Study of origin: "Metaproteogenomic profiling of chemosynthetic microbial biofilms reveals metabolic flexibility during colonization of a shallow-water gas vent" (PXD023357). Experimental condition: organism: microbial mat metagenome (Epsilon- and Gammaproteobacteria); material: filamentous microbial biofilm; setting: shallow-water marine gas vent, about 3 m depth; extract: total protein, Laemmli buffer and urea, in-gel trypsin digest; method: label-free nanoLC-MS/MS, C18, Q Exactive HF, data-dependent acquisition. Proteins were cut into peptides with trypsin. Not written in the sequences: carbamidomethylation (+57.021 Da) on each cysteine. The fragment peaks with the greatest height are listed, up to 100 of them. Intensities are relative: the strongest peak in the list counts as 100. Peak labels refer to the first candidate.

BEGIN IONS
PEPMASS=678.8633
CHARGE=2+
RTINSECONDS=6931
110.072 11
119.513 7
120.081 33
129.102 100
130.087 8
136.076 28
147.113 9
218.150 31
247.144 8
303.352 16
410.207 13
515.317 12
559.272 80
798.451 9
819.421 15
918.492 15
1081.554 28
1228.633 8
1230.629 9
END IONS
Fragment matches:
mz,ion
120.08,imm. F
129.10,y1-H2O
130.09,y1-NH3
136.08,imm. Y
147.11,y1
218.15,y2
247.14,int VF
410.21,int FYV
559.27,y5
798.45,b6
819.42,y7
918.49,y8
1081.55,y9
1228.63,y10
Candidate peptides:
1. KFYVFLPEDAK	0.99
PTMs: none
Calculated mass: 1355.7125 Da
Precursor error: -0.4 ppm
Bonds covered: 7 of 10